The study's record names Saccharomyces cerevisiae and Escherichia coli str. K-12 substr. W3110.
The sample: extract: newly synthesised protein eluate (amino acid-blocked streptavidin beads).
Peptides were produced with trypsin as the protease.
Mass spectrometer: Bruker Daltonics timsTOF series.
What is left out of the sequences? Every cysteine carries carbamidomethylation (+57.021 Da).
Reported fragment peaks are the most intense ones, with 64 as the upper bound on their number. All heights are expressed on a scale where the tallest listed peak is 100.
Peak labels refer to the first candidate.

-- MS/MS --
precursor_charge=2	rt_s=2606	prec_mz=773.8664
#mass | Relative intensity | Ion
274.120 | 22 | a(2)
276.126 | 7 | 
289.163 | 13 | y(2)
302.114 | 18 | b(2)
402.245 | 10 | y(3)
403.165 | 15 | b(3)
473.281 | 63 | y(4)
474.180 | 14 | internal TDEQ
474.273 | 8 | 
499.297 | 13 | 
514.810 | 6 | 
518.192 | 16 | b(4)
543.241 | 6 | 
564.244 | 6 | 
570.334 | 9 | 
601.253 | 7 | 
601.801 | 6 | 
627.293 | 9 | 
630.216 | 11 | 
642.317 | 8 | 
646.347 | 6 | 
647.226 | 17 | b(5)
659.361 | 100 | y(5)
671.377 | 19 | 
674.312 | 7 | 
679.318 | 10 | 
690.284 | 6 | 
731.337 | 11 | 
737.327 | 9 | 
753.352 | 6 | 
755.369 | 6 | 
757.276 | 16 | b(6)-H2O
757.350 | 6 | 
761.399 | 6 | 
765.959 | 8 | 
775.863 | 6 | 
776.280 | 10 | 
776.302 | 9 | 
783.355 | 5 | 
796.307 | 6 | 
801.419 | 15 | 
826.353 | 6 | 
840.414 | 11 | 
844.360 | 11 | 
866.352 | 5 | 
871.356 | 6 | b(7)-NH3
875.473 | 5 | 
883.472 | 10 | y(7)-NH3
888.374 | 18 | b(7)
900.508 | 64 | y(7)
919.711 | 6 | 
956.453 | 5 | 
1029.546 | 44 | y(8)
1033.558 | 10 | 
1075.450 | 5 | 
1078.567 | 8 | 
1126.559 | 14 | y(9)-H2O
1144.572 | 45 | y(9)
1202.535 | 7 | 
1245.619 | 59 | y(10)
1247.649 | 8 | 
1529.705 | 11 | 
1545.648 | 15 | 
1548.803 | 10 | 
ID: DWTDEQIWALNR
Estimated confidence: 0.99
Next best: none found
Modifications: none
Theoretical neutral mass: 1545.7212 Da
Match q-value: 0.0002